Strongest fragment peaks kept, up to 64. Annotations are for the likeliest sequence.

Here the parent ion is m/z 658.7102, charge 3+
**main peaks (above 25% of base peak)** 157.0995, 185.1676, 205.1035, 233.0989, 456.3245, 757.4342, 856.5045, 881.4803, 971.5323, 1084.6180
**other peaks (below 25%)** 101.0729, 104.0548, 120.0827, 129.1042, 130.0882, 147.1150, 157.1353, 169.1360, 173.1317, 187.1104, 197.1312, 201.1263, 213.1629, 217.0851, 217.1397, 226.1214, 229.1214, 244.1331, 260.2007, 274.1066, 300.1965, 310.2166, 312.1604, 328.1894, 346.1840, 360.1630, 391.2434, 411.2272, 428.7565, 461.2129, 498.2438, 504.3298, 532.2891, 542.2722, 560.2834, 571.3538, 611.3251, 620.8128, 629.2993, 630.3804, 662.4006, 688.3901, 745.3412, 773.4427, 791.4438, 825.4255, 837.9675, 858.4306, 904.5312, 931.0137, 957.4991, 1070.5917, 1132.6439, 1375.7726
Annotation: 147.1150 [y1 +K] | 260.2007 [y2 +L] | 391.2434 [y3 +M] | 504.3298 [y4 +I] | 662.4006 [y6 +SA] | 791.4438 [y7 +E] | 904.5312 [y8 +I] | 1132.6439 [y10 +DL] | 1375.7726 [y12 +DK] | 688.3901 [y12^2] | 773.4427 [y14^2 +GI] | 837.9675 [y15^2 +E] | 881.4803 [y16^2 +S] | 931.0137 [y17^2 +V] | 213.1629 [b2 +LV] | 300.1965 [b3 +S] | 957.4991 [b9] | 1070.5917 [b10 +L] | 129.1042 [y1-18] | 130.0882 [y1-17] | 411.2272 [b4-18] | 185.1676 [a2] | 274.1066 [SEG internal] | 104.0548 [imm(M)]
Likeliest peptide: LVSEGIDKDLIESAIMLK (prob. 0.99)
Mods: none
Chemical formula: C87H152N20O29S
Theoretical neutral mass: 1973.0755 Da
Explained intensity: 30%
Cleavages seen: 14 of 17
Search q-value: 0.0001
Probably mixed in: TMLDVWDPVIK (2+), giving 233.0989 [b2] | 346.1840 [b3] | 456.3245 [y4] | 461.2129 [b4] | 560.2834 [b5] | 571.3538 [y5] | 757.4342 [y6] | 856.5045 [y7] | 971.5323 [y8] | 1084.6180 [y9]

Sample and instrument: Conditions of this sample: material: bacterial cells; medium: meat simulation medium; time: exponential growth phase. The proteins underwent trypsin digestion. MS instrument: Q Exactive HF-X | fragmentation: HCD.